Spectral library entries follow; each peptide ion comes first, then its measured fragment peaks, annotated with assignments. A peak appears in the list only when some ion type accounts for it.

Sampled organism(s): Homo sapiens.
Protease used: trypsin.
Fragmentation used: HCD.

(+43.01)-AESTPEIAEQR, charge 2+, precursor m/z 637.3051
	201.086, 54 = AE internal
	227.102, 48 = PE internal
	244.092, 144 = b_2
	303.177, 82 = y_2
	313.113, 277 = b_3-H2O
	331.123, 37 = b_3
	414.161, 197 = b_4-H2O
	421.721, 166 = y_7++
	432.220, 42 = y_3
	463.238, 36 = y_8-H2O++
	472.243, 29 = y_8++
	503.256, 103 = y_4
	616.341, 81 = y_5
	745.382, 50 = y_6
	825.406, 24 = y_7-NH3
	842.435, 999 = y_7
	943.481, 84 = y_8
	1030.514, 113 = y_9
Assignment confidence: secure, 99%